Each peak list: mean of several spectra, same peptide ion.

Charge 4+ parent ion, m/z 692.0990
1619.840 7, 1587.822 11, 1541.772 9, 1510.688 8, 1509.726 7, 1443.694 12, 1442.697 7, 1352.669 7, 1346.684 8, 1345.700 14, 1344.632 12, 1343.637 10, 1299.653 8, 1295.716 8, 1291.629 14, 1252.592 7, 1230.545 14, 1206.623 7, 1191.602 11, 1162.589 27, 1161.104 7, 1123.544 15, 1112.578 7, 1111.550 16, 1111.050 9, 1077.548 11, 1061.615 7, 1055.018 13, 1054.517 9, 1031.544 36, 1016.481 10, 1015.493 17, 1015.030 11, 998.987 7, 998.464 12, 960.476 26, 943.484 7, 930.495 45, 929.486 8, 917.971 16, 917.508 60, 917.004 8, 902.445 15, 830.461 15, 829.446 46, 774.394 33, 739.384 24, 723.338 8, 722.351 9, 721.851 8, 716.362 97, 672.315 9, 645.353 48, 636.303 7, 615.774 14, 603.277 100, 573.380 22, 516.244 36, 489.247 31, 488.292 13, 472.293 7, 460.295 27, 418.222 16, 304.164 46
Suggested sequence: IKAFLPIYDFSYEM(ox)TTLLSPDER
ID confidence: 98%
Matched intensity: 45%; Backbone bonds with an ion: 12 of 22
Peak labels: 304.16 is y2, 516.24 is y4, 603.28 is y5, 716.36 is y6, 829.45 is y7, 930.50 is y8, 1031.54 is y9, 460.30 is b4, 573.38 is b5, 1061.62 is b9, 1295.72 is b11, 1587.82 is b13, 960.48 is b16-NH3++, 636.30 is int PIYDF, 723.34 is int PIYDFS, 830.46 is y7 iso1

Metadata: Species of origin: Escherichia coli. These are HCD spectra.